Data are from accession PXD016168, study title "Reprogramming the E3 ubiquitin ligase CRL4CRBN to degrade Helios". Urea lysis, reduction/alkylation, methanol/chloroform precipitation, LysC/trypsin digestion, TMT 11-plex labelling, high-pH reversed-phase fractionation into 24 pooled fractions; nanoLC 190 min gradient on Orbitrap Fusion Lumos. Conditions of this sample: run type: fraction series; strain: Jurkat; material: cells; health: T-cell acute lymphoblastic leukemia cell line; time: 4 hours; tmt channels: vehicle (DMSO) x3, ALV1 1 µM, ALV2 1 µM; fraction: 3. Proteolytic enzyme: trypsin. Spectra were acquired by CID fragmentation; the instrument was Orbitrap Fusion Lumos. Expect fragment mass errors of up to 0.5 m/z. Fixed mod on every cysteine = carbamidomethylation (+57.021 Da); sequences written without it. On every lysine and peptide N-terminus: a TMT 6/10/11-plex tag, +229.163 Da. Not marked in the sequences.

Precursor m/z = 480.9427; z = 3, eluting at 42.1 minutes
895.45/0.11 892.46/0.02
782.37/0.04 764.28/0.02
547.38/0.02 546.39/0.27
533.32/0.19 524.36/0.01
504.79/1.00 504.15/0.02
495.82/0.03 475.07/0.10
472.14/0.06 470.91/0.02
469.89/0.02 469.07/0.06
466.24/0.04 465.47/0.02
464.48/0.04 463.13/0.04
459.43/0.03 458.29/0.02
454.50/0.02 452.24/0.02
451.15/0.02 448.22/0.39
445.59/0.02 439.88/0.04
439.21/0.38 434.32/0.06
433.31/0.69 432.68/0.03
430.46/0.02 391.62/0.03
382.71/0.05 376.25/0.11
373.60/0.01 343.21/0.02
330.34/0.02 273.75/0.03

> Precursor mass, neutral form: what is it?
M = (m/z − 1.00728) × 3 = 1439.806 Da.

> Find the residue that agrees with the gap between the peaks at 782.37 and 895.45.
For a gap of 113.08, the match is leucine or isoleucine (L/I), with residue mass 113.08.

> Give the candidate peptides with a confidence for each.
{"SSGM(+15.99)SSLLGK": "confident"}

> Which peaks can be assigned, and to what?
376.25 y1; 433.31 y2; 546.39 y3; 273.75 y3^2; 330.34 y4^2; 782.37 b6; 391.62 b6^2; 895.45 b7; 448.22 b7^2; 504.79 b8^2; 533.32 b9^2; 382.71 b6-18^2; 439.21 b7-18^2; 495.82 b8-18^2; 475.07 precursor-18^3; 434.32 y2 iso1; 547.38 y3 iso1